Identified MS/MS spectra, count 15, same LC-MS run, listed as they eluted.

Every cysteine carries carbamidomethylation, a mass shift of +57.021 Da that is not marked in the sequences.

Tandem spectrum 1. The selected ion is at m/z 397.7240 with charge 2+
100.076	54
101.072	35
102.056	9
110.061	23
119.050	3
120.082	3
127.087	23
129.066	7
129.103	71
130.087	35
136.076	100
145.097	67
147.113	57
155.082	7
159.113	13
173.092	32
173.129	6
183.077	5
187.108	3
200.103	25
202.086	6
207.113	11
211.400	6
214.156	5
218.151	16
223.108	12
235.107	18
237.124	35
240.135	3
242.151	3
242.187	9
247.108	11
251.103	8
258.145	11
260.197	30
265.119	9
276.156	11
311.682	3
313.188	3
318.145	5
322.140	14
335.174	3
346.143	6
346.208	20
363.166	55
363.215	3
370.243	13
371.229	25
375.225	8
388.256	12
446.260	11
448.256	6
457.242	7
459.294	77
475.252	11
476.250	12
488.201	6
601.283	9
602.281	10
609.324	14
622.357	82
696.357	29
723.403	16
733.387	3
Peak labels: 147.113 [y1] | 260.197 [y2] | 388.256 [y3] | 459.294 [y4] | 622.357 [y5] | 311.682 [y5++] | 723.403 [y6] | 173.092 [b2] | 129.103 [y1-H2O] | 130.087 [y1-NH3] | 242.187 [y2-H2O] | 370.243 [y3-H2O] | 371.229 [y3-NH3] | 155.082 [b2-H2O] | 318.145 [b3-H2O] | 145.097 [a2] | 200.103 [internal-AQ] | 207.113 [internal-YA-CO] | 214.156 [internal-QI-CO] | 235.107 [internal-YA] | 237.124 [internal-TY-CO] | 242.151 [internal-QI] | 247.108 [internal-TY-H2O] | 265.119 [internal-TY] | 313.188 [internal-AQI] | 363.166 [internal-YAQ] | 476.250 [internal-YAQI] | 101.072 [imm(Q)] | 136.076 [imm(Y)]
Assignment: ATYAQIK
Confidence in the match: 0.99
Also possible: -
Error: +0.1 ppm
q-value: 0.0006

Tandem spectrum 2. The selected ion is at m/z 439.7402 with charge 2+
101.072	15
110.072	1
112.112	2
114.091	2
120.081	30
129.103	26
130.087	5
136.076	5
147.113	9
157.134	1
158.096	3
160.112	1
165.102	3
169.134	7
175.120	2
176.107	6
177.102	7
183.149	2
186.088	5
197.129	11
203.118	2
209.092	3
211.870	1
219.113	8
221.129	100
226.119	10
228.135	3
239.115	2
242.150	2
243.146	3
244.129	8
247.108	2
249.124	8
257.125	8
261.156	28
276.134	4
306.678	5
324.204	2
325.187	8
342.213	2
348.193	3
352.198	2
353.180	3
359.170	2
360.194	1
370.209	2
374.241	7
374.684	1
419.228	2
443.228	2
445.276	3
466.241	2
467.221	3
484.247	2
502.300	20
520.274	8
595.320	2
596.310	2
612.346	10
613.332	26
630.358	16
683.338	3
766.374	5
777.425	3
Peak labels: 147.113 [y1] | 261.156 [y2] | 374.241 [y3] | 445.276 [y4] | 502.300 [y5] | 630.358 [y6] | 777.425 [y7] | 249.124 [b2] | 129.103 [y1-H2O] | 130.087 [y1-NH3] | 243.146 [y2-H2O] | 244.129 [y2-NH3] | 613.332 [y6-NH3] | 359.170 [b3-H2O] | 221.129 [a2] | 186.088 [internal-QG] | 228.135 [internal-IN] | 242.150 [internal-GAI] | 257.125 [internal-QGA] | 276.134 [internal-FQ] | 370.209 [internal-QGAI] | 101.072 [imm(Q)] | 120.081 [imm(F)]
Assignment: TFQGAINK
Confidence in the match: 0.99
Also possible: -
Error: +0.1 ppm
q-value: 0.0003
Taxon: Clostridioides difficile

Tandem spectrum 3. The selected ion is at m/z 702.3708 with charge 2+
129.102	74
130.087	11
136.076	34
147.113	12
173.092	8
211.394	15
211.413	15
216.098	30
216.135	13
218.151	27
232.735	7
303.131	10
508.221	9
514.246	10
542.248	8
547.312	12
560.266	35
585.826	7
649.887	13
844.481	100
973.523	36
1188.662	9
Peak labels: 147.113 [y1] | 218.151 [y2] | 547.312 [y5] | 844.481 [y8] | 973.523 [y9] | 1188.662 [y11] | 216.098 [b2] | 303.131 [b3] | 560.266 [b5] | 129.102 [y1-H2O] | 130.087 [y1-NH3] | 585.826 [y11-H2O++] | 216.135 [internal-SK]
Assignment: TNSKEPTVSEIAK
Confidence in the match: 0.99
Also possible: -
Error: -2.4 ppm
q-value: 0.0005
Taxon: Clostridioides difficile

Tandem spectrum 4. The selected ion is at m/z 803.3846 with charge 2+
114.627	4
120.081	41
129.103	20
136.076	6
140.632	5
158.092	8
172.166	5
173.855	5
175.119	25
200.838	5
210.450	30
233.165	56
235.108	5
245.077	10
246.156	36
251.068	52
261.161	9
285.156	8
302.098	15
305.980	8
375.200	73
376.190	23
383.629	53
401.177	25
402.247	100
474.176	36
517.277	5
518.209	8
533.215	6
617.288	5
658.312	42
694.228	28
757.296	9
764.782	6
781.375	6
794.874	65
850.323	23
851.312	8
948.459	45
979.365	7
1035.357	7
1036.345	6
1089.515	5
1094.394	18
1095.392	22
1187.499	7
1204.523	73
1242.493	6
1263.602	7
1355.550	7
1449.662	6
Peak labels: 175.119 [y1] | 402.247 [y4] | 517.277 [y5] | 948.459 [y9] | 1263.602 [y12] | 1449.662 [y14] | 658.312 [b6] | 1089.515 [b10] | 1204.523 [b11] | 158.092 [y1-NH3] | 1187.499 [b11-NH3] | 794.874 [precursor-NH3++]
Assignment: RGEVTDTGCLDIGGR
Confidence in the match: 0.90
Also possible: -
Error: -1.9 ppm
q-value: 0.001
Taxon: Clostridioides difficile

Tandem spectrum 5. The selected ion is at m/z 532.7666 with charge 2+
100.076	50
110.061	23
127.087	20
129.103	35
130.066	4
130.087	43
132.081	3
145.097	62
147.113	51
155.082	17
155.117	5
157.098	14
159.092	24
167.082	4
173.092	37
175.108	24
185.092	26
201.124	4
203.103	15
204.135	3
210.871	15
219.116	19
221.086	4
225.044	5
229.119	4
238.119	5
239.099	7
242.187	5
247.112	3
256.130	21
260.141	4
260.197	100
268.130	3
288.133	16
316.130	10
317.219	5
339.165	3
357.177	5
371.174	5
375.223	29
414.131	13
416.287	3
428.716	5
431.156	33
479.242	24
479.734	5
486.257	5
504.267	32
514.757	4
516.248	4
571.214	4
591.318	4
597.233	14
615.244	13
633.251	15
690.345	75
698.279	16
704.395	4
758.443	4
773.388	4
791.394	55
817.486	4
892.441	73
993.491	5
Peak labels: 147.113 [y1] | 260.197 [y2] | 375.223 [y3] | 504.267 [y4] | 690.345 [y5] | 791.394 [y6] | 892.441 [y7] | 993.491 [y8] | 173.092 [b2] | 129.103 [y1-H2O] | 130.087 [y1-NH3] | 242.187 [y2-H2O] | 486.257 [y4-H2O] | 773.388 [y6-H2O] | 155.082 [b2-H2O] | 256.130 [b3-H2O] | 357.177 [b4-H2O] | 145.097 [a2] | 175.108 [internal-TT-CO] | 185.092 [internal-TT-H2O] | 201.124 [internal-DI-CO] | 203.103 [internal-TT] | 229.119 [internal-DI] | 260.141 [internal-TW-CO] | 288.133 [internal-TW] | 316.130 [internal-WE] | 431.156 [internal-WED] | 159.092 [imm(W)]
Assignment: ATTTWEDIK
Confidence in the match: 0.99
Also possible: -
Error: +0.1 ppm
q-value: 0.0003
Taxon: Clostridioides difficile

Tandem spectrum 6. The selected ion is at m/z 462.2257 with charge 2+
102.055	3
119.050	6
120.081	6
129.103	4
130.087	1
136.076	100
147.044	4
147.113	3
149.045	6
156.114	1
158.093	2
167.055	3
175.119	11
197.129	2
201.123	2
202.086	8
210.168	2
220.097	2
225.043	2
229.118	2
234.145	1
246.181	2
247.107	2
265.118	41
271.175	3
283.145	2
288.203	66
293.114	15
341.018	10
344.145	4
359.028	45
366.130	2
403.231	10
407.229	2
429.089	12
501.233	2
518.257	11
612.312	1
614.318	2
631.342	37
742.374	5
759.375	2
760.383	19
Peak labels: 175.119 [y1] | 288.203 [y2] | 403.231 [y3] | 518.257 [y4] | 631.342 [y5] | 760.383 [y6] | 293.114 [b2] | 158.093 [y1-NH3] | 271.175 [y2-NH3] | 501.233 [y4-NH3] | 614.318 [y5-NH3] | 742.374 [y6-H2O] | 265.118 [a2] | 201.123 [internal-ID-CO] | 229.118 [internal-ID] | 344.145 [internal-IDD] | 102.055 [imm(E)] | 136.076 [imm(Y)]
Assignment: YEIDDIR
Confidence in the match: 0.99
Also possible: -
Error: -3.0 ppm
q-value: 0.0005
Taxon: Clostridioides difficile

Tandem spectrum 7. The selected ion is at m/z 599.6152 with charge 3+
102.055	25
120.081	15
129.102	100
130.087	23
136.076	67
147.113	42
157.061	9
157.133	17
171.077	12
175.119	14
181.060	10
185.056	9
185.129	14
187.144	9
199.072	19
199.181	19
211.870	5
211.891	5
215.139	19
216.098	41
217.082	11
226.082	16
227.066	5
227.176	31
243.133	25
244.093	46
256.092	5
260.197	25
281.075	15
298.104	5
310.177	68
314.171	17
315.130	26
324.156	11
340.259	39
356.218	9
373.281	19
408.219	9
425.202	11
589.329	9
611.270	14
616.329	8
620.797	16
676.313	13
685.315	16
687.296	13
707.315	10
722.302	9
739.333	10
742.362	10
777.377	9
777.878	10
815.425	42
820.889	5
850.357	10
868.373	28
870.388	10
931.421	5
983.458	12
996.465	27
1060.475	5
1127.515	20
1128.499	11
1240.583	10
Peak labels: 147.113 [y1] | 310.177 [y2] | 425.202 [y3] | 611.270 [y5] | 739.333 [y6] | 868.373 [y7] | 996.465 [y8] | 1127.515 [y9] | 1240.583 [y10] | 620.797 [y10++] | 685.315 [y11++] | 777.377 [y13++] | 244.093 [b2] | 315.130 [b3] | 129.102 [y1-H2O] | 130.087 [y1-NH3] | 722.302 [y6-NH3] | 850.357 [y7-H2O] | 676.313 [y11-H2O++] | 226.082 [b2-H2O] | 227.066 [b2-NH3] | 298.104 [b3-NH3] | 216.098 [a2] | 157.133 [internal-AL-CO] | 185.129 [internal-AL] | 215.139 [internal-LE-CO] | 243.133 [internal-LE] | 314.171 [internal-EAL] | 356.218 [internal-LEL] | 102.055 [imm(E)] | 136.076 [imm(Y)] | 777.878 [y13++ 13C]
Assignment: NEALELMKEQGEDYK
Confidence in the match: 0.99
Also possible: -
Error: -3.4 ppm
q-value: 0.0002
Taxon: Clostridioides difficile

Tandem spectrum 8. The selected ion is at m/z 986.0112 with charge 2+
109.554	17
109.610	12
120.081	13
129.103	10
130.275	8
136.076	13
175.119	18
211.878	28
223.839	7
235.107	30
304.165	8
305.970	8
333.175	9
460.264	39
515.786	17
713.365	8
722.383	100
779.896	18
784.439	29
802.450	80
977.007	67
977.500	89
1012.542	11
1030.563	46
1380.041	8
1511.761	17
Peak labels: 175.119 [y1] | 304.165 [y2] | 460.264 [y3] | 802.450 [y6] | 1030.563 [y8] | 515.786 [y8++] | 722.383 [y12++] | 779.896 [y13++] | 1511.761 [b14] | 784.439 [y6-H2O] | 977.007 [precursor-H2O++] | 977.500 [precursor-NH3++]
Assignment: LAVEDANLDLDKVDRER
Confidence in the match: 0.90
Also possible: -
Error: +0.5 ppm
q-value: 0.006
Taxon: Clostridioides difficile

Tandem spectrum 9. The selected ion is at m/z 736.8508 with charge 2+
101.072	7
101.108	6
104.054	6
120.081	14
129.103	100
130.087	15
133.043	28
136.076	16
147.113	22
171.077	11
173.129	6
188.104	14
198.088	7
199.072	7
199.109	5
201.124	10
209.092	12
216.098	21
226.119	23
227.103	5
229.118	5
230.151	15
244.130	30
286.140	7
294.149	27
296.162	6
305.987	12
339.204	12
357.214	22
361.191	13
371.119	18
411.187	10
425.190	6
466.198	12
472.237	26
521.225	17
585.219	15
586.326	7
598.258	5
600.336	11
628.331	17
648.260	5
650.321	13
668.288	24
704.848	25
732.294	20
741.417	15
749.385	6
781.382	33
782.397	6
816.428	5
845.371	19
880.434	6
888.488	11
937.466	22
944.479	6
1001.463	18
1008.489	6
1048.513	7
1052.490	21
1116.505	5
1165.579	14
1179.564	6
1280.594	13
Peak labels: 147.113 [y1] | 294.149 [y2] | 425.190 [y3] | 585.219 [y4] | 732.294 [y5] | 845.371 [y6] | 1001.463 [y8] | 1116.505 [y9] | 244.130 [b2] | 357.214 [b3] | 472.237 [b4] | 628.331 [b6] | 741.417 [b7] | 888.488 [b8] | 1048.513 [b9] | 1179.564 [b10] | 129.103 [y1-H2O] | 130.087 [y1-NH3] | 230.151 [y2-CH4SO] | 361.191 [y3-CH4SO] | 521.225 [y4-CH4SO] | 668.288 [y5-CH4SO] | 937.466 [y8-CH4SO] | 1052.490 [y9-CH4SO] | 1165.579 [y10-CH4SO] | 226.119 [b2-H2O] | 227.103 [b2-NH3] | 339.204 [b3-H2O] | 101.108 [a1] | 600.336 [a6] | 286.140 [internal-IDG] | 104.054 [imm(M)] | 120.081 [imm(F)] | 133.043 [imm(C(cam))]
Assignment: KDIDGVIFCMM(ox)K
Confidence in the match: 0.98
Also possible: -
Error: -0.2 ppm
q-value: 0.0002
Taxon: Clostridioides difficile

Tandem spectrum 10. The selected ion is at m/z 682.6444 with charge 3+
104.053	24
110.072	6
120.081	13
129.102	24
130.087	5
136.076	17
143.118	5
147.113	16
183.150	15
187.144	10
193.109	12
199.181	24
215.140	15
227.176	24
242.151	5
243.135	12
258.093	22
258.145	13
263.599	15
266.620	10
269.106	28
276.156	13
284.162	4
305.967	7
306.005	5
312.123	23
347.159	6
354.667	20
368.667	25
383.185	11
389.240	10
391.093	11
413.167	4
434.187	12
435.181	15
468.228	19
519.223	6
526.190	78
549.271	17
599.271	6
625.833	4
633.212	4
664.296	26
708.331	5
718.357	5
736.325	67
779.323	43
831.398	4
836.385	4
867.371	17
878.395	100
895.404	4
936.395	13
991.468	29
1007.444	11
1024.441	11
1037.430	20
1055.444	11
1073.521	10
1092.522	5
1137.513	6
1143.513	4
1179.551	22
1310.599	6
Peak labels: 147.113 [y1] | 276.156 [y2] | 389.240 [y3] | 549.271 [y4] | 664.296 [y5] | 779.323 [y6] | 878.395 [y7] | 991.468 [y8] | 1092.522 [y9] | 1179.551 [y10] | 1310.599 [y11] | 269.106 [b2] | 526.190 [b4] | 263.599 [b4++] | 312.123 [b5++] | 736.325 [b6] | 368.667 [b6++] | 867.371 [b7] | 434.187 [b7++] | 1055.444 [b9] | 129.102 [y1-H2O] | 130.087 [y1-NH3] | 258.145 [y2-H2O] | 936.395 [b8-H2O] | 1037.430 [b9-H2O] | 519.223 [b9-H2O++] | 708.331 [a6] | 187.144 [internal-TI-CO] | 215.140 [internal-TI] | 243.135 [internal-IE] | 258.093 [internal-PC] | 391.093 [internal-DDC] | 468.228 [internal-PCPL] | 599.271 [internal-PCPLM] | 104.053 [imm(M)] | 110.072 [imm(H)]
Assignment: HMPCPLMSTIVDDCIEK
Confidence in the match: 0.99
Also possible: -
Error: +1.1 ppm
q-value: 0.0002

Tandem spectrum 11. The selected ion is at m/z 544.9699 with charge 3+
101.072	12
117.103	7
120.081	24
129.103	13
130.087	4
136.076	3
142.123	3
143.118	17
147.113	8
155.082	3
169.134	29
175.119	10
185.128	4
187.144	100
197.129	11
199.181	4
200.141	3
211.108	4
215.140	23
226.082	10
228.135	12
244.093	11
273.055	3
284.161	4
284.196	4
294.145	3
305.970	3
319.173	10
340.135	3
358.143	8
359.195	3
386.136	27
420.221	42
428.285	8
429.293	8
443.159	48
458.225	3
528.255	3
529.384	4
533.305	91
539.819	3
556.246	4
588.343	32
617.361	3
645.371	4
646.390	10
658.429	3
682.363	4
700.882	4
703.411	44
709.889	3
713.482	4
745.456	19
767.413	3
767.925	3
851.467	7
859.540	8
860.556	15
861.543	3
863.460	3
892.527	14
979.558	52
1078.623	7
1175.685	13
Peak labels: 147.113 [y1] | 529.384 [y4] | 658.429 [y5] | 745.456 [y6] | 892.527 [y7] | 979.558 [y8] | 1078.623 [y9] | 539.819 [y9++] | 1175.685 [y10] | 588.343 [y10++] | 645.371 [y11++] | 709.889 [y12++] | 215.140 [b2] | 458.225 [b4] | 129.103 [y1-H2O] | 130.087 [y1-NH3] | 200.141 [y3-NH3++] | 700.882 [y12-H2O++] | 197.129 [b2-H2O] | 187.144 [a2] | 284.161 [internal-PVS] | 120.081 [imm(F)]
Assignment: TLENPVSFSELLRK
Confidence in the match: 0.99
Also possible: -
Error: -0.2 ppm
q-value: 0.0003
Taxon: Clostridioides difficile

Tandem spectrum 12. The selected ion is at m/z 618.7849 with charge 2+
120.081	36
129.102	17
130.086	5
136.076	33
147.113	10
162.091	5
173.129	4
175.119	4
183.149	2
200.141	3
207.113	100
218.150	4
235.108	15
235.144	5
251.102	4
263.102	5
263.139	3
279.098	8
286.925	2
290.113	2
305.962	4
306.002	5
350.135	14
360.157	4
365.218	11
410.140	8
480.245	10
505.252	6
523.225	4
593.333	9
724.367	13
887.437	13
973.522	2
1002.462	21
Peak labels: 147.113 [y1] | 218.150 [y2] | 365.218 [y3] | 480.245 [y4] | 593.333 [y5] | 724.367 [y6] | 887.437 [y7] | 1002.462 [y8] | 235.108 [b2] | 350.135 [b3] | 129.102 [y1-H2O] | 130.086 [y1-NH3] | 200.141 [y2-H2O] | 207.113 [a2] | 251.102 [internal-DY-CO] | 263.102 [internal-FD] | 279.098 [internal-DY] | 360.157 [internal-MLD] | 410.140 [internal-DYM] | 523.225 [internal-DYML] | 120.081 [imm(F)] | 136.076 [imm(Y)]
Assignment: SFDYMLDFAK
Confidence in the match: 0.99
Also possible: -
Error: +1.6 ppm
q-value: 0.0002
Taxon: Clostridioides difficile

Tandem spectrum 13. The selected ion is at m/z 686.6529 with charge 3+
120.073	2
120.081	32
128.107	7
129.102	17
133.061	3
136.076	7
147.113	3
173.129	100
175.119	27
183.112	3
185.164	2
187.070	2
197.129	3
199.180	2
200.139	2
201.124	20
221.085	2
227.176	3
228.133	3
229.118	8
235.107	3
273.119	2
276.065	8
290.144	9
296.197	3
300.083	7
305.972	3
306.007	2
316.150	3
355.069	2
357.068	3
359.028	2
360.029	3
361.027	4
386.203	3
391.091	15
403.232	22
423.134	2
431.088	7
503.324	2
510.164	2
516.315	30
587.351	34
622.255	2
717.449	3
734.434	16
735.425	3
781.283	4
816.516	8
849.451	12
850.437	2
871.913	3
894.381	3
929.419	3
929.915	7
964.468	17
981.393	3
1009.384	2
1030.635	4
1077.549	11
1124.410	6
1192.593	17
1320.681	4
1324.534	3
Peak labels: 175.119 [y1] | 290.144 [y2] | 403.232 [y3] | 516.315 [y4] | 587.351 [y5] | 734.434 [y6] | 849.451 [y7] | 964.468 [y8] | 1077.549 [y9] | 1192.593 [y10] | 1320.681 [y11] | 871.913 [y14++] | 929.419 [y15++] | 201.124 [b2] | 316.150 [b3] | 981.393 [b8] | 1324.534 [b11] | 273.119 [y2-NH3] | 386.203 [y3-NH3] | 183.112 [b2-H2O] | 173.129 [a2] | 199.180 [internal-II-CO] | 227.176 [internal-II] | 229.118 [internal-ID] | 276.065 [internal-DC] | 391.091 [internal-DCD] | 423.134 [internal-CDF] | 120.081 [imm(F)]
Assignment: SIDCDFKDLDDFAIIDR
Confidence in the match: 0.99
Also possible: -
Error: -2.1 ppm
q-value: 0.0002
Taxon: Clostridioides difficile

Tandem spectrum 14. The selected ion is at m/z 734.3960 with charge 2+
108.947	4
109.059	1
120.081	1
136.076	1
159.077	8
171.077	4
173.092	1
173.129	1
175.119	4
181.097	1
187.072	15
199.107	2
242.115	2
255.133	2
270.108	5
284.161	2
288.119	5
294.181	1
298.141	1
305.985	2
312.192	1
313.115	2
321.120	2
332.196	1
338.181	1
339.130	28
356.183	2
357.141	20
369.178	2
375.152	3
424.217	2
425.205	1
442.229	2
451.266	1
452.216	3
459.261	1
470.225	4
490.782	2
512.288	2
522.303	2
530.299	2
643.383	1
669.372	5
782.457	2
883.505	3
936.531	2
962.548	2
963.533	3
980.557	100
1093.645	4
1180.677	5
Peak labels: 175.119 [y1] | 338.181 [y2] | 451.266 [y3] | 522.303 [y4] | 669.372 [y5] | 782.457 [y6] | 883.505 [y7] | 980.557 [y8] | 490.782 [y8++] | 1093.645 [y9] | 1180.677 [y10] | 187.072 [b2] | 288.119 [b3] | 375.152 [b4] | 962.548 [y8-H2O] | 963.533 [y8-NH3] | 270.108 [b3-H2O] | 357.141 [b4-H2O] | 470.225 [b5-H2O] | 159.077 [a2] | 173.092 [internal-AT] | 181.097 [internal-PT-H2O] | 199.107 [internal-PT] | 294.181 [internal-IPT-H2O] | 312.192 [internal-IPT] | 332.196 [internal-IFA] | 459.261 [internal-PTIF] | 530.299 [internal-PTIFA] | 643.383 [internal-PTIFAL] | 120.081 [imm(F)] | 136.076 [imm(Y)]
Assignment: DATSIPTIFALYR
Confidence in the match: 0.99
Also possible: -
Error: +0.4 ppm
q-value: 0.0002
Taxon: Clostridioides difficile

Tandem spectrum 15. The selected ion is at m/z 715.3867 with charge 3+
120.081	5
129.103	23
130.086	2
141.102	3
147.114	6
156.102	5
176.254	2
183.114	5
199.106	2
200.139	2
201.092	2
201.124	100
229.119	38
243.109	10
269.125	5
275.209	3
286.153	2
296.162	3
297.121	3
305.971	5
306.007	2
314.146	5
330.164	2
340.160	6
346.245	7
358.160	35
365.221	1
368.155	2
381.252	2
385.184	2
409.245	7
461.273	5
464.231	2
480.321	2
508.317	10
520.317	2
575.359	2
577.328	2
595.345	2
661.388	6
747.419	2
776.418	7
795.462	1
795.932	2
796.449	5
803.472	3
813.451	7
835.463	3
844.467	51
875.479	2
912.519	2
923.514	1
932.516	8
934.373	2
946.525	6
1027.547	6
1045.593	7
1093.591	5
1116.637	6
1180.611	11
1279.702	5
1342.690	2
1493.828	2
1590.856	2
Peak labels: 147.114 [y1] | 275.209 [y2] | 346.245 [y3] | 461.273 [y4] | 661.388 [y6] | 776.418 [y7] | 875.479 [y8] | 946.525 [y9] | 1093.591 [y10] | 1180.611 [y11] | 1279.702 [y12] | 1493.828 [y14] | 747.419 [y14++] | 1590.856 [y15] | 795.932 [y15++] | 844.467 [y16++] | 229.119 [b2] | 358.160 [b3] | 129.103 [y1-H2O] | 130.086 [y1-NH3] | 835.463 [y16-H2O++] | 201.124 [a2] | 330.164 [a3] | 199.106 [internal-PT] | 200.139 [internal-AK] | 296.162 [internal-PPT] | 409.245 [internal-PPTL] | 508.317 [internal-PPTLV] | 595.345 [internal-PPTLVS] | 120.081 [imm(F)]
Assignment: DIEVPPTLVSFAVDTVDAKK
Confidence in the match: 0.99
Also possible: -
Error: -1.4 ppm
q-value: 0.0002
Taxon: Clostridioides difficile
Probably mixed in: AGNAALEEVLMALK [z=2] - 243.109 [b3] | 314.146 [b4] | 385.184 [b5] | 575.359 [y5] | 803.472 [y7] | 932.516 [y8] | 1045.593 [y9] | 1116.637 [y10]

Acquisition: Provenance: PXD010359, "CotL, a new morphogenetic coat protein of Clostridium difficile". Sample: Clostridioides difficile 630. Sample details: strain: 630; material: spores; extract: total spore proteins, urea 8 M. Digestion was done with trypsin. Acquisition: HCD on Q Exactive HF.